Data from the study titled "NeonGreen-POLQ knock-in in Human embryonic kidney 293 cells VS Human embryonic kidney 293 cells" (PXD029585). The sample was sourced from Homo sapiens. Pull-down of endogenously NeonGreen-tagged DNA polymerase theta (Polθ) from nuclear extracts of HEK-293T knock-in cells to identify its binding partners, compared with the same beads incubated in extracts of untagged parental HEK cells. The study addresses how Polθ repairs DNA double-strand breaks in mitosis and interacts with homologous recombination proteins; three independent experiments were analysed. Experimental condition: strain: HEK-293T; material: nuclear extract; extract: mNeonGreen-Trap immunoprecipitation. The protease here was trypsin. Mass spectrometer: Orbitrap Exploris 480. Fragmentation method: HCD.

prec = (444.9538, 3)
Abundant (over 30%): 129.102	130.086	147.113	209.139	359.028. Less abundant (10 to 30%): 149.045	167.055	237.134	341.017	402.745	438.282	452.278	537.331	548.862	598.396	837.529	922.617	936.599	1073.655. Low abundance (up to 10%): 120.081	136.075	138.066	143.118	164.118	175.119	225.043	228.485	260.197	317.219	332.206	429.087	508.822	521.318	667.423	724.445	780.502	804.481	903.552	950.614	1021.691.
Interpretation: HVLLRQGVLGIK
Confidence: 99%
Chemical formula: C61H109N19O14
Calculated mass: 1331.8401 Da
Error: -0.4 ppm
Bonds covered: 7 of 11
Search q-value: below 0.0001
Neutral mass: 1331.840 Da
Order not shown by the fragments: L3-G7
Explained peaks: {"y1-NH3": 130.086, "a2": 209.139, "y1": 147.113, "y1-H2O": 129.102, "b2": 237.134, "b10^2+": 537.331, "b8^2+": 452.278, "b10": 1073.655, "y10^2+": 548.862, "y11^2+": 598.396, "b7^2+": 402.745, "b9^2+": 508.822, "y3": 317.219, "b8": 903.552, "y2": 260.197, "b7": 804.481, "b3-H2O": 332.206}